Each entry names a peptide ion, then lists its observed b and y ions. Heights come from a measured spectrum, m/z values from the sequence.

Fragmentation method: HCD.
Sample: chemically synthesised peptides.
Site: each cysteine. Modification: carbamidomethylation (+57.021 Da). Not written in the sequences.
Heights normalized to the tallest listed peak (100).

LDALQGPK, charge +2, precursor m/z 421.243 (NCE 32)
{147.113, 3} (y1)
{229.118, 32} (b2)
{244.166, 18} (y2)
{300.155, 11} (b3)
{301.187, 43} (y3)
{364.701, 1} (y7^2)
{429.246, 17} (y4)
{542.330, 21} (y5)
{613.367, 82} (y6)
{728.394, 100} (y7)

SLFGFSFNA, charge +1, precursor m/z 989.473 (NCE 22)
{201.123, 3} (b2)
{204.098, 12} (y2)
{348.192, 7} (b3)
{351.166, 8} (y3)
{405.213, 25} (b4)
{438.198, 29} (y4)
{552.282, 55} (b5)
{585.267, 27} (y5)
{639.314, 54} (b6)
{642.288, 43} (y6)
{786.382, 46} (b7)
{789.357, 100} (y7)
{900.425, 50} (b8)

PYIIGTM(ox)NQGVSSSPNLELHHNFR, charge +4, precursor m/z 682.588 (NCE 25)
{175.119, 5} (y1)
{261.123, 51} (b2)
{322.187, 5} (y2)
{374.207, 61} (b3)
{412.220, 3} (y6^2)
{426.223, 6} (y10^3)
{436.230, 9} (y3)
{455.234, 3} (y11^3)
{476.741, 1} (y7^2)
{487.292, 28} (b4)
{513.255, 2} (y13^3)
{544.313, 6} (b5)
{565.285, 1} (y15^3)
{573.289, 20} (y4)
{590.305, 4} (y9^2)
{638.831, 51} (y10^2)
{645.361, 10} (b6)
{682.347, 21} (y11^2)
{710.348, 15} (y5)
{725.863, 26} (y12^2)
{769.379, 100} (y13^2)
{792.396, 8} (b7)
{818.913, 17} (y14^2)
{823.432, 9} (y6)
{847.424, 52} (y15^2)
{906.439, 5} (b8)
{952.475, 8} (y7)
{968.475, 3} (y17^2)
{1034.498, 2} (b9)
{1065.559, 2} (y8)
{1091.519, 6} (b10)
{1092.516, 5} (y19^2)
{1276.655, 4} (y10)

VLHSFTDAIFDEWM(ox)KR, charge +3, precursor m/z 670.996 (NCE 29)
{175.119, 29} (y1)
{213.160, 17} (b2)
{303.214, 11} (y2)
{318.668, 10} (y4^2)
{350.219, 79} (b3)
{383.189, 20} (y5^2)
{400.701, 9} (b7^2)
{436.219, 15} (b8^2)
{437.251, 16} (b4)
{440.703, 22} (y6^2)
{450.249, 18} (y3)
{514.237, 70} (y7^2)
{570.779, 21} (y8^2)
{584.319, 11} (b5)
{606.298, 27} (y9^2)
{636.329, 39} (y4)
{663.811, 9} (y10^2)
{685.367, 8} (b6)
{714.335, 22} (y11^2)
{765.371, 37} (y5)
{787.869, 45} (y12^2)
{800.394, 47} (b7)
{831.385, 100} (y13^2)
{871.431, 89} (b8)
{880.398, 82} (y6)
{899.914, 61} (y14^2)
{984.515, 39} (b9)
{1027.467, 91} (y7)
{1131.583, 5} (b10)
{1140.551, 16} (y8)
{1246.610, 6} (b11)

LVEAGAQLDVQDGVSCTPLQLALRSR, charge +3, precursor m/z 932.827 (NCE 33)
{175.119, 10} (y1)
{213.160, 50} (b2)
{262.151, 3} (y2)
{342.202, 18} (b3)
{413.239, 5} (b4)
{470.261, 2} (b5)
{527.330, 4} (y9^2)
{541.298, 4} (b6)
{577.854, 3} (y10^2)
{657.869, 2} (y11^2)
{669.357, 3} (b7)
{701.385, 9} (y12^2)
{779.430, 100} (y14^2)
{836.944, 14} (y15^2)
{900.973, 37} (y16^2)
{950.507, 44} (y17^2)
{1008.021, 35} (y18^2)
{1064.563, 28} (y19^2)
{1128.592, 17} (y20^2)
{1164.110, 12} (y21^2)
{1192.621, 32} (y22^2)
{1228.140, 26} (y23^2)
{1292.661, 32} (y24^2)
{1557.853, 4} (y14)

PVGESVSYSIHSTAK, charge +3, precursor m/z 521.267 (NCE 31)
{147.113, 33} (y1)
{197.128, 64} (b2)
{218.150, 11} (y2)
{254.150, 12} (b3)
{272.148, 22} (y5^2)
{319.198, 11} (y3)
{328.690, 7} (y6^2)
{372.206, 20} (y7^2)
{383.193, 26} (b4)
{406.230, 45} (y4)
{453.738, 20} (y8^2)
{470.225, 25} (b5)
{497.254, 33} (y9^2)
{543.289, 71} (y5)
{546.788, 17} (y10^2)
{569.293, 13} (b6)
{578.785, 7} (b11^2)
{590.304, 36} (y11^2)
{622.301, 2} (b12^2)
{654.825, 10} (y12^2)
{656.373, 27} (y6)
{672.825, 3} (b13^2)
{683.336, 100} (y13^2)
{708.344, 3} (b14^2)
{732.870, 38} (y14^2)
{743.405, 80} (y7)
{819.388, 3} (b8)
{906.468, 41} (y8)
{993.500, 88} (y9)
{1092.568, 11} (y10)
{1179.600, 12} (y11)
{1365.664, 2} (y13)

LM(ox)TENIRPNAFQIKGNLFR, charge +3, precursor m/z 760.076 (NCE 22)
{175.119, 10} (y1)
{261.127, 26} (b2)
{367.719, 8} (y6^2)
{491.217, 8} (b4)
{578.793, 7} (b10^2)
{606.336, 39} (y5)
{652.327, 12} (b11^2)
{716.356, 20} (b12^2)
{718.344, 12} (b6)
{734.431, 30} (y6)
{772.898, 14} (b13^2)
{780.942, 16} (y13^2)
{836.946, 7} (b14^2)
{847.515, 14} (y7)
{894.505, 14} (y15^2)
{959.026, 14} (y16^2)
{975.573, 9} (y8)
{979.020, 10} (b17^2)
{1009.550, 100} (y17^2)

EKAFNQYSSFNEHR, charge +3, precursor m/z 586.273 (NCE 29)
{156.593, 5} (y2^2)
{175.119, 46} (y1)
{258.145, 11} (b2)
{312.178, 32} (y2)
{329.182, 20} (b3)
{351.670, 12} (y5^2)
{359.680, 6} (b6^2)
{395.186, 24} (y6^2)
{438.702, 26} (y7^2)
{441.220, 17} (y3)
{520.233, 28} (y8^2)
{528.243, 13} (b9^2)
{555.263, 74} (y4)
{584.263, 10} (y9^2)
{590.293, 11} (b5)
{641.284, 30} (y10^2)
{702.332, 40} (y5)
{714.818, 23} (y11^2)
{718.352, 36} (b6)
{750.337, 67} (y12^2)
{789.364, 74} (y6)
{876.396, 100} (y7)
{1039.459, 27} (y8)

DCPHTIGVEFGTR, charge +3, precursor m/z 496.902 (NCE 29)
{175.119, 28} (y1)
{240.632, 16} (y4^2)
{276.065, 27} (b2)
{276.167, 8} (y2)
{305.153, 2} (y5^2)
{306.116, 5} (b5^2)
{333.188, 75} (y3)
{391.169, 11} (b7^2)
{440.703, 6} (b8^2)
{480.257, 100} (y4)
{505.224, 2} (b9^2)
{510.177, 5} (b4)
{558.793, 12} (y10^2)
{607.320, 40} (y11^2)
{609.299, 75} (y5)
{611.224, 13} (b5)
{708.367, 8} (y6)
{724.308, 6} (b6)
{765.389, 24} (y7)
{781.330, 44} (b7)
{878.473, 8} (y8)
{880.398, 18} (b8)
{979.521, 16} (y9)
{1009.441, 14} (b9)

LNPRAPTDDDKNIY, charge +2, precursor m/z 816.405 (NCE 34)
{182.081, 4} (y1)
{228.134, 36} (b2)
{295.165, 6} (y2)
{409.208, 1} (y3)
{481.288, 17} (b4)
{490.743, 1} (b9^2)
{537.303, 3} (y4)
{548.257, 2} (b10^2)
{552.325, 14} (b5)
{612.304, 18} (b11^2)
{649.378, 2} (b6)
{669.326, 100} (b12^2)
{702.841, 3} (y12^2)
{725.868, 14} (b13^2)
{750.426, 5} (b7)
{865.453, 31} (b8)
{980.480, 33} (b9)
{1080.484, 1} (y9)
{1095.506, 54} (b10)
{1223.601, 24} (b11)
{1337.644, 5} (b12)
{1404.675, 3} (y12)

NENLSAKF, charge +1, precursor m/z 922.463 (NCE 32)
{244.093, 100} (b2)
{294.181, 38} (y2)
{358.136, 93} (b3)
{365.218, 16} (y3)
{452.250, 39} (y4)
{471.220, 46} (b4)
{558.252, 11} (b5)
{565.334, 12} (y5)
{629.289, 10} (b6)
{679.377, 11} (y6)

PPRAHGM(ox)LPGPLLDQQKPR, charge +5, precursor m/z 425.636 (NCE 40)
{175.119, 23} (y1)
{187.108, 3} (b5^3)
{195.113, 2} (b2)
{206.115, 3} (b6^3)
{272.172, 40} (y2)
{280.159, 6} (b5^2)
{308.669, 66} (b6^2)
{328.696, 3} (y5^2)
{365.549, 3} (y9^3)
{382.187, 100} (b7^2)
{386.209, 11} (y6^2)
{400.267, 16} (y3)
{422.251, 2} (b4)
{438.729, 29} (b8^2)
{442.751, 12} (y7^2)
{487.255, 4} (b9^2)
{499.293, 5} (y8^2)
{515.766, 14} (b10^2)
{528.325, 14} (y4)
{547.819, 4} (y9^2)
{559.310, 5} (b5)
{576.330, 3} (y10^2)
{616.331, 8} (b6)
{656.384, 28} (y5)
{763.367, 4} (b7)
{771.411, 34} (y6)
{876.451, 2} (b8)
{884.495, 21} (y7)
{997.579, 7} (y8)

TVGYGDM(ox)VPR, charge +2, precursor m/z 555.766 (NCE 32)
{175.119, 14} (y1)
{201.123, 48} (b2)
{258.145, 20} (b3)
{272.172, 26} (y2)
{345.666, 2} (y6^2)
{371.240, 2} (y3)
{427.197, 7} (y7^2)
{455.708, 4} (y8^2)
{505.242, 3} (y9^2)
{518.276, 11} (y4)
{633.302, 7} (y5)
{690.324, 41} (y6)
{853.387, 11} (y7)
{910.409, 100} (y8)

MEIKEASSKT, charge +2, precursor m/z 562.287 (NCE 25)
{120.066, 13} (y1)
{248.160, 7} (y2)
{261.090, 73} (b2)
{335.193, 5} (y3)
{374.174, 13} (b3)
{422.225, 7} (y4)
{432.245, 45} (y8^2)
{493.262, 9} (y5)
{496.767, 16} (y9^2)
{502.758, 100} (b9^2)
{622.304, 24} (y6)
{631.312, 18} (b5)
{702.349, 10} (b6)
{750.399, 29} (y7)
{789.381, 10} (b7)
{863.483, 44} (y8)
{876.413, 34} (b8)
{992.526, 15} (y9)
{1004.508, 8} (b9)